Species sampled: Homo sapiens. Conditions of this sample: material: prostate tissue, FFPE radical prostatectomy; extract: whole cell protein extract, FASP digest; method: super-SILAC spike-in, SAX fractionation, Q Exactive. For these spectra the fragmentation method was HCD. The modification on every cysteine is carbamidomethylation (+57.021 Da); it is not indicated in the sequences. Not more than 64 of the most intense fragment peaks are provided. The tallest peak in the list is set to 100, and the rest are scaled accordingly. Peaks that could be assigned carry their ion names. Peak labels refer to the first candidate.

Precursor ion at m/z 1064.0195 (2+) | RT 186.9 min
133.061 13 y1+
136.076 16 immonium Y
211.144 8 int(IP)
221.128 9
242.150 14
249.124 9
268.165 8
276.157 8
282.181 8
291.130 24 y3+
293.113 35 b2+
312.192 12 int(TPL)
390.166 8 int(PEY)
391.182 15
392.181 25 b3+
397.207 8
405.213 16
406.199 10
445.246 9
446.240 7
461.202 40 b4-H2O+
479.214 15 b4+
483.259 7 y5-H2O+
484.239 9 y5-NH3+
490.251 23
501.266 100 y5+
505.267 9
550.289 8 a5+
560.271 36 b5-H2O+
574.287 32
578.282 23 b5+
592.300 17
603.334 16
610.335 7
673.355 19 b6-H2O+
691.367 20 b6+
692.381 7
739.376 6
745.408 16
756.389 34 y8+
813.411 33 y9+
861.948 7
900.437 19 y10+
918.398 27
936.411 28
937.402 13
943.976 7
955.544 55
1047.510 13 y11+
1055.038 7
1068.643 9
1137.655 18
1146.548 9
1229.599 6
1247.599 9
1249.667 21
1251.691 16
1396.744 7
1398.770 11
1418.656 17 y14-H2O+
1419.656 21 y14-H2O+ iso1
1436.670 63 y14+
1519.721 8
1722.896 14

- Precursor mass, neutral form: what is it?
  Result 2126.024 Da; calc: (m/z − 1.00728) × 2.

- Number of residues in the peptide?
  Peptide length = 20 residues.

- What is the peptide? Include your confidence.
  1. YEVSVIPEYFSGPGTPLTGN | almost certain

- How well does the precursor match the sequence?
  By calculation the m/z is 1064.0177, which means an error of +1.7 ppm.

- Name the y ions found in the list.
  y1, y3, y5, y8, y9, y10, y11 and y14.